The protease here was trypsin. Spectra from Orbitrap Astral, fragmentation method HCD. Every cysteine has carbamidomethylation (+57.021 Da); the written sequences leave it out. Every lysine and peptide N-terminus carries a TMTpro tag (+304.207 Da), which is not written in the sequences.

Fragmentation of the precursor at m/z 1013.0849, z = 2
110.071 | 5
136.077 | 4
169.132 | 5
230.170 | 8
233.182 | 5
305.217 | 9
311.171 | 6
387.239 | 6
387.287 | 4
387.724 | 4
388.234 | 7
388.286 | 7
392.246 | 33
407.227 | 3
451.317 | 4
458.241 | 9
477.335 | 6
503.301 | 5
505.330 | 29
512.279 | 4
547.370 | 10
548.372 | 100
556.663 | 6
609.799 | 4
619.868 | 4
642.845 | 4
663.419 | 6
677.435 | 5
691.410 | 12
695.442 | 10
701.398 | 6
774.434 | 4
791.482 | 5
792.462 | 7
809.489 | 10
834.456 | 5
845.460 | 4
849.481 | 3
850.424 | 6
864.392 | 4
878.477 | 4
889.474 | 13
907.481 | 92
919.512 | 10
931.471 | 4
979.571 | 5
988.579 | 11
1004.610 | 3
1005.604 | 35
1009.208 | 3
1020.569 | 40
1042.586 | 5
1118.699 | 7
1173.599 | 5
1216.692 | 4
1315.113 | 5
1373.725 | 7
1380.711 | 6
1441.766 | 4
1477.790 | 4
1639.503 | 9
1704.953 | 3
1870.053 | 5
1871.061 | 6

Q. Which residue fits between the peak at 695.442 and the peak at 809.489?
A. The difference is 114.047, which corresponds to asparagine (N), residue mass 114.043.

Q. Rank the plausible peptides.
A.
- SLWTDIPVNFPK (firm, 99%)

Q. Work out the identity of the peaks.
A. y1+ (451.317) | y2+ (548.372) | y3+ (695.442) | y4+ (809.489) | y6+ (1005.604) | y6++ (503.301) | y7+ (1118.699) | b1+ (392.246) | b2+ (505.330) | b3+ (691.410) | b4+ (792.462) | b5+ (907.481) | b6+ (1020.569) | b8+ (1216.692) | b10+ (1477.790) | y6-NH3+ (988.579) | b4-H2O+ (774.434) | b5-H2O+ (889.474) | a2+ (477.335) | a3+ (663.419) | internal-PVN (311.171) | internal-PVNF (458.241)

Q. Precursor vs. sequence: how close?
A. The m/z calculates to 1013.0869, so the error is -1.9 ppm.

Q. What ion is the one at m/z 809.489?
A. The ion y4+ accounts for m/z 809.489: the last 4 residues (NFPK), charge 1+.

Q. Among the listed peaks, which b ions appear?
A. b1, b2, b3, b4, b5, b6, b8 and b10.

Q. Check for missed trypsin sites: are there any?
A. Missed sites: 0.